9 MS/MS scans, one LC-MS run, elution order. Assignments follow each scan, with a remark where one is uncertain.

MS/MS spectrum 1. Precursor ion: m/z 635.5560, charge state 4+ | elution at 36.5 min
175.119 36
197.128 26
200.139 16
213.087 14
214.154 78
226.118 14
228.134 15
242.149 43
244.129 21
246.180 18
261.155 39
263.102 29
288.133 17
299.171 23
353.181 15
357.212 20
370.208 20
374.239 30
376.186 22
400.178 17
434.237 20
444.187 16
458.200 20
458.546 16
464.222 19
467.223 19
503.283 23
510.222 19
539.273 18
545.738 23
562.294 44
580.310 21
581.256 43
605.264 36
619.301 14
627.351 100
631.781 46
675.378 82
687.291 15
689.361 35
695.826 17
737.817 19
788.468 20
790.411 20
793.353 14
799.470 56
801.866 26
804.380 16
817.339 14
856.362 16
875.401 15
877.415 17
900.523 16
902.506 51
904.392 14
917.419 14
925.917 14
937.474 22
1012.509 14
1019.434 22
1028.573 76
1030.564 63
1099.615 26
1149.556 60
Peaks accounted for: 1149.556 y9+; 689.361 y5+; 374.239 y3+; 801.866 b14++; 503.283 y4+; 937.474 y7+; 244.129 internal TAA; 790.411 y6+; 458.200 internal GRED; 357.212 y3-NH3+; 464.222 b12+++; 467.223 b8++; 246.180 y2+; 877.415 y14++; 695.826 b12++; 804.380 y20+++; 444.187 internal WEQ; 875.401 b15++; 925.917 b16++; 917.419 b16-NH3++; 226.118 internal TAA-H2O; 793.353 b14-NH3++
Leading candidate: KTAAYGH[Carbamidomethyl]FGREDPDFTWEQVK (prob. 0.40); alternatively [Carbamidomethyl]-KTAAYGHFGREDPDFTWEQVK (prob. 0.15); alternatively K[Carbamidomethyl]TAAYGHFGREDPDFTWEQVK (prob. 0.05)
The peaks do not settle the modification site.
Measured neutral mass: 2538.195 Da

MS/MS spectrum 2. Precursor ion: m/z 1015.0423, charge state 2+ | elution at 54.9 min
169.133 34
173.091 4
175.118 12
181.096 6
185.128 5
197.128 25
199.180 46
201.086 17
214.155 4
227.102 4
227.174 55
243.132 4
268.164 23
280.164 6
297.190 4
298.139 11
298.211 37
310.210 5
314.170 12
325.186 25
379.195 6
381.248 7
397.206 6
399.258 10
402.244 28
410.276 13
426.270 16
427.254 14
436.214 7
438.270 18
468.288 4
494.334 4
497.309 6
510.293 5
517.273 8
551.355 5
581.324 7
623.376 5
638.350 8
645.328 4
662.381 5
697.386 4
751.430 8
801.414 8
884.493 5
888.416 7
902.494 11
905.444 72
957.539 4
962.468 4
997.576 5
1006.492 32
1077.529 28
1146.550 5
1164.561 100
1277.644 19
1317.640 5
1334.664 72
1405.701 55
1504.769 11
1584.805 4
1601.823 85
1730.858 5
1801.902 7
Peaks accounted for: 1164.561 y10+; 1601.823 y15+; 905.444 y7+; 1334.664 y12+; 1405.701 y13+; 227.174 b2+; 199.180 a2+; 298.211 b3+; 169.133 internal PV-CO; 1006.492 y8+; 1077.529 y9+; 402.244 y3+; 325.186 internal PVAG; 197.128 internal PV; 268.164 internal PVA; 1277.644 y11+; 438.270 internal PVAGI; 201.086 internal AE; 427.254 b4+; 175.118 y1+; 314.170 internal IAE; 1504.769 y14+; 298.139 internal AEP; 399.258 a4+; 751.430 b8+; 801.414 y15++; 517.273 y4+; 888.416 y7-NH3+; 1801.902 y17+; 397.206 internal AEPV; 623.376 b6+; 1146.550 y10-H2O+; 1317.640 y12-NH3+; 1730.858 y16+; 185.128 internal IA; 227.102 internal EP; 1584.805 y15-NH3+; 173.091 internal AT; 645.328 y5+
Leading candidate: LIAEPVAGISATPYQDNLR via the M+1 peak (prob. 0.99)
Measured neutral mass: 2028.070 Da (M+1 peak)
Residues whose order the peaks leave open: P13-Y14, N17-L18

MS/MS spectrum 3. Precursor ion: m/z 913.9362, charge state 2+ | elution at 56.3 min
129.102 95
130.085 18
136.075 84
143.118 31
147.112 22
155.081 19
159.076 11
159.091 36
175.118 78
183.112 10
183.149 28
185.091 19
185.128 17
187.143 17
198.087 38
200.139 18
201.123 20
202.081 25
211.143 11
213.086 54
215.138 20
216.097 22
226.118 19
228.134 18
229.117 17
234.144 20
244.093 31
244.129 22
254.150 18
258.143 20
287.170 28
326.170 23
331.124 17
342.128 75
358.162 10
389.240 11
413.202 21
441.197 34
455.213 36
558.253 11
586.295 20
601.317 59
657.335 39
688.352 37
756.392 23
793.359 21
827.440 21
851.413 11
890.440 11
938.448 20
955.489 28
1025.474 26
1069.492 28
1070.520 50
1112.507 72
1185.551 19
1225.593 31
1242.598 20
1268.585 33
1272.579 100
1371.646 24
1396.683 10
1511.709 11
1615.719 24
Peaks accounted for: 1272.579 y11+; 136.075 Y immonium; 175.118 y1+; 342.128 internal PDE; 1070.520 y9+; 657.335 y5+; 455.213 b4+; 441.197 internal PDEV; 183.149 a2+; 955.489 y8+; 1371.646 y12+; 1615.719 y14+; 756.392 y6+; 326.170 b3+; 827.440 y7+; 586.295 y4+; 1185.551 y10+; 211.143 b2+
Leading candidate: IPDEVSDDQAVATYFR via the M+1 peak (prob. 0.99)
Measured neutral mass: 1825.858 Da (M+1 peak)
Residues whose order the peaks leave open: I1-P2, T13-F15

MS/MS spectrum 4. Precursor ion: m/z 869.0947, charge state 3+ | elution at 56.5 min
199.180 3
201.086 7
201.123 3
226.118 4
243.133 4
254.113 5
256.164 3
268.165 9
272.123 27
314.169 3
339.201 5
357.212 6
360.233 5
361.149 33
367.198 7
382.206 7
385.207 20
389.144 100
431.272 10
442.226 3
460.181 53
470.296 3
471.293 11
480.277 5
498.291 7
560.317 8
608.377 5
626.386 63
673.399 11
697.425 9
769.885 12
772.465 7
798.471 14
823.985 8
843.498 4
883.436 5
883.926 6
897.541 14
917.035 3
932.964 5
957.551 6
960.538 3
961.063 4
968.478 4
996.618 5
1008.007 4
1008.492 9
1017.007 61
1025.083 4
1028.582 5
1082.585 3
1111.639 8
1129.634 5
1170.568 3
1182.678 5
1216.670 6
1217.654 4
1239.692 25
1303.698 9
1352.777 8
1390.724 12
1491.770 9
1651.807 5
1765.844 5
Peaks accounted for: 389.144 b4+; 1017.007 y20++; 460.181 b5+; 361.149 a4+; 1390.724 y14+; 673.399 y6+; 431.272 y4+; 1303.698 y13+; 1491.770 y15+; 1008.492 y20-NH3++; 268.165 internal PAV; 1111.639 y11-H2O+; 560.317 y5+; 201.086 internal EA; 382.206 internal PAVN; 772.465 y7+; 1216.670 y12+; 957.551 y9+; 1651.807 y16+; 1765.844 y17+; 883.436 y17++; 1129.634 y11+; 360.233 y3+; 1028.582 y10+; 932.964 y18++; 968.478 y19++; 1008.007 y20-H2O++; 843.498 y8+; 243.133 internal LE; 314.169 internal LEA
Leading candidate: AN[Ammonia-loss]GYAIPAVNC[Carbamidomethyl]TSSSTANAVLEAGRK (prob. 0.70)
Measured neutral mass: 2604.262 Da

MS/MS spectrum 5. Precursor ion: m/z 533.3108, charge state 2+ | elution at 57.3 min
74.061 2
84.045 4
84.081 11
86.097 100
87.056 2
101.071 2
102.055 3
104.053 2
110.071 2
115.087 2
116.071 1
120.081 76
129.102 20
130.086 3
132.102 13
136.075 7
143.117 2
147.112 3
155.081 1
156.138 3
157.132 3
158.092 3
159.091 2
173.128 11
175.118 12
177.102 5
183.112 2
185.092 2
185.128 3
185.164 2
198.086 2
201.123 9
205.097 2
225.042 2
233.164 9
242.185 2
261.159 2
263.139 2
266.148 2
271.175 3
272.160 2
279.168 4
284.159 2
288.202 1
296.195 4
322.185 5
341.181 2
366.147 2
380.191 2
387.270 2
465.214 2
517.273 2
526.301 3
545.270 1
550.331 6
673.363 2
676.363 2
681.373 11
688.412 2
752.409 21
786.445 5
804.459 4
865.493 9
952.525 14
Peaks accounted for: 86.097 L/I immonium; 752.409 y6+; 952.525 y8+; 175.118 y1+; 681.373 y5+; 173.128 a2+; 201.123 b2+; 865.493 y7+; 136.075 Y immonium; 550.331 y4+; 296.195 b3-H2O+; 157.132 internal IA-CO; 185.128 internal IA; 158.092 y1-NH3+; 271.175 y2-NH3+; 104.053 M immonium; 366.147 internal AMY; 183.112 b2-H2O+; 387.270 y3+; 272.160 internal SIA; 263.139 internal YV; 465.214 internal AMYV; 288.202 y2+
Leading candidate: ISIAMYVIR (prob. 0.99)
Mass error: +1.7 ppm
Measured neutral mass: 1064.607 Da
Residues whose order the peaks leave open: none

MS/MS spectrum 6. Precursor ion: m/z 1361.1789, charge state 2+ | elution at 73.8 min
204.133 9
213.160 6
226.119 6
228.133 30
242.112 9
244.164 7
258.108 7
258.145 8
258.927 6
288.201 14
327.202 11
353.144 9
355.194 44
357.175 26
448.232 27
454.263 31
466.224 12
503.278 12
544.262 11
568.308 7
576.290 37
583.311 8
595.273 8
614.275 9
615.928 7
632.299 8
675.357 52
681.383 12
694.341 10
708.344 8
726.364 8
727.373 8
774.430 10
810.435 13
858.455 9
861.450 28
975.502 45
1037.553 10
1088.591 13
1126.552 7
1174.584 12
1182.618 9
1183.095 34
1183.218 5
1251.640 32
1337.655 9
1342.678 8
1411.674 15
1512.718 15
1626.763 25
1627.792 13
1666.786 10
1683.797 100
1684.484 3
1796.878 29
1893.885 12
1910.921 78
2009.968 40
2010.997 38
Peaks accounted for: 1683.797 y14+; 1910.921 y16+; 675.357 y5+; 975.502 y8+; 355.194 internal PSGL; 2009.968 y17+; 576.290 y4+; 1251.640 y10+; 454.263 internal PSGLV; 228.133 b2+; 1796.878 y15+; 861.450 y7+; 448.232 y3+; 357.175 b3+; 1626.763 y13+; 1512.718 y12+; 1411.674 y11+; 288.201 y2+; 810.435 b8+; 1088.591 y9+; 1893.885 y16-NH3+; 327.202 internal LVN; 694.341 b7-NH3+; 1666.786 y14-NH3+; 1037.553 b10+; 774.430 y6+; 242.112 internal PSG; 258.145 internal SGL; 568.308 internal PSGLVN; 258.108 internal QE; 213.160 internal LV
Leading candidate: VQEPSGLVNLGNTC[Carbamidomethyl]YLNSVVQC[Carbamidomethyl]LR via the M+1 peak (prob. 0.99)
Measured neutral mass: 2720.343 Da (M+1 peak)
Residues whose order the peaks leave open: V1-Q2, P4-L7, L23-R24

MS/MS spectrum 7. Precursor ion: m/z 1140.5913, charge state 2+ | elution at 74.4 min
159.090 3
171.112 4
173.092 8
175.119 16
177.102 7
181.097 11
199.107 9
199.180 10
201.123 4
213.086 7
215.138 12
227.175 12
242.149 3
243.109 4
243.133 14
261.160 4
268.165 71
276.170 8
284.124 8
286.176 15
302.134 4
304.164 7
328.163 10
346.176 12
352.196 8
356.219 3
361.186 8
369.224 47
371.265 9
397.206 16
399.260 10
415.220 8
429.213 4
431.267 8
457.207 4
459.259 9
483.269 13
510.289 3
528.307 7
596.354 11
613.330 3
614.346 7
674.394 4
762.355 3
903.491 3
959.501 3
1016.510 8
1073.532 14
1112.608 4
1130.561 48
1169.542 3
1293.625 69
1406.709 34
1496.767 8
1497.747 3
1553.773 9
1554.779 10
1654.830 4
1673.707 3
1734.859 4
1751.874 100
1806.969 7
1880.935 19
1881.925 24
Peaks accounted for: 1751.874 y16+; 268.165 b3-H2O+; 1293.625 y12+; 1130.561 y11+; 369.224 y3+; 1406.709 y13+; 1881.925 y17+ isotope; 1880.935 y17+; 175.119 y1+; 286.176 b3+; 1073.532 y10+; 243.133 internal IE; 483.269 y4+; 227.175 internal LI; 346.176 internal PTF; 215.138 internal TL; 181.097 internal PT-H2O; 596.354 y5+; 199.180 internal LI-CO; 328.163 internal PTF-H2O; 1554.779 b15+; 399.260 b4+; 371.265 a4+; 199.107 internal PT; 1553.773 y14+; 459.259 internal PTFI; 352.196 y3-NH3+; 173.092 b2+; 1016.510 y9+; 528.307 b5+; 171.112 internal PT-CO; 1734.859 y16-NH3+; 261.160 internal FI; 1654.830 y15+; 356.219 internal LIE; 959.501 y8+; 510.289 b5-H2O+
Leading candidate: ATLIEPTFIYGGGSFELNPPR via the M+1 peak (prob. 0.99)
Measured neutral mass: 2279.168 Da (M+1 peak)
Residues whose order the peaks leave open: A1-T2, S14-F15

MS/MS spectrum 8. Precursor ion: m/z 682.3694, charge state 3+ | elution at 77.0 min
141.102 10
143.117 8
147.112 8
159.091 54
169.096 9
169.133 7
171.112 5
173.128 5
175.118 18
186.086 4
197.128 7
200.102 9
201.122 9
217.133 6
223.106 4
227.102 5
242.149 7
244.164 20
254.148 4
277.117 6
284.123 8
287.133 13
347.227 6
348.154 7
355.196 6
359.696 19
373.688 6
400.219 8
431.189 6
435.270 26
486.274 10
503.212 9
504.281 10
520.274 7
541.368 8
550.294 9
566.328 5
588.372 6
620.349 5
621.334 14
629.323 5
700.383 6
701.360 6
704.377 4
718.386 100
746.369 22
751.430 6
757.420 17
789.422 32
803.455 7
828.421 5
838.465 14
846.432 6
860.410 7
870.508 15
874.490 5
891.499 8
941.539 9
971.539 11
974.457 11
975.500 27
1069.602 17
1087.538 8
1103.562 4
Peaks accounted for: 718.386 y6+; 159.091 W immonium; 789.422 y7+; 975.500 y8+; 435.270 y3+; 359.696 y6++; 175.118 y1+; 757.420 b7+; 1069.602 b10+; 870.508 b8+; 621.334 y5+; 504.281 b4+; 486.274 b4-H2O+; 141.102 internal AP-CO; 941.539 b9+; 169.096 internal AP; 200.102 internal AQ; 550.294 y4+; 284.123 internal PAD; 143.117 internal GL-CO; 242.149 internal GLA; 169.133 internal PV-CO; 197.128 internal PV; 700.383 y6-H2O+; 431.189 internal PADF; 701.360 y6-NH3+; 828.421 y15++; 171.112 internal GL; 566.328 internal PVGLAQ; 1103.562 y9+; 254.148 internal PVG
Leading candidate: KIFDPVGLAQWAPADFLR via the M+1 peak (prob. 0.90)
Measured neutral mass: 2044.086 Da (M+1 peak)
Residues whose order the peaks leave open: K1-F3, P5-G7, F16-L17

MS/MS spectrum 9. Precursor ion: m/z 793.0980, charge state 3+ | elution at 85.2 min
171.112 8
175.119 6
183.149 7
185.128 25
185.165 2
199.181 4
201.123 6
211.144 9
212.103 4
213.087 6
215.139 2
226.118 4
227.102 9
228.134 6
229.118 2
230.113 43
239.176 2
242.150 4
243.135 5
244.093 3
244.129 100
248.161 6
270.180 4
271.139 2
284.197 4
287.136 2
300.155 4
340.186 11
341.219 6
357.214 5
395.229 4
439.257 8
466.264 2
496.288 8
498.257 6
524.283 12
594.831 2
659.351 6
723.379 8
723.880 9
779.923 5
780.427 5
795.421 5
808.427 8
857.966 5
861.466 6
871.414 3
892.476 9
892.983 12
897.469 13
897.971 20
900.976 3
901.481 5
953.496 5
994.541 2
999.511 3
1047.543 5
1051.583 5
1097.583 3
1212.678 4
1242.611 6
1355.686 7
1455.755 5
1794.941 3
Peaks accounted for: 185.128 b2+; 897.971 y15++ isotope; 897.469 y15++; 1355.686 y11+; 248.161 y2+; 1242.611 y10+; 341.219 b4+; 395.229 y3+; 284.197 b3+; 999.511 y8+; 871.414 y7+; 466.264 y4+
Leading candidate: IAVGLEPLEVLQDKFEEAFTK via the M+1 peak (prob. 0.99)
Measured neutral mass: 2376.272 Da (M+1 peak)
Residues whose order the peaks leave open: I1-A2, L5-E6, P7-V10, Q12-D13, F15-E17, T20-K21

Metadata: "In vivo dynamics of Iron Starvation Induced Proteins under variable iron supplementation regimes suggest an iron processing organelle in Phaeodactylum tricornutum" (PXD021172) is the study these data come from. The sample analysed here came from Phaeodactylum tricornutum. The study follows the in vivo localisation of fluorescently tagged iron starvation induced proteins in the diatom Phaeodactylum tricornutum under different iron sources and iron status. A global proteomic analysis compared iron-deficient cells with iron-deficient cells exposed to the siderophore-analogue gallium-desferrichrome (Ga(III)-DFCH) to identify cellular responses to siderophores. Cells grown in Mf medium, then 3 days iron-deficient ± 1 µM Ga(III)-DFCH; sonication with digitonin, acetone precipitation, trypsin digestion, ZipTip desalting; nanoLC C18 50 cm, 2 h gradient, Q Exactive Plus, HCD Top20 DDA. The sample: material: cells. The proteins had been digested by trypsin. The mass spectrometer was Q Exactive Plus.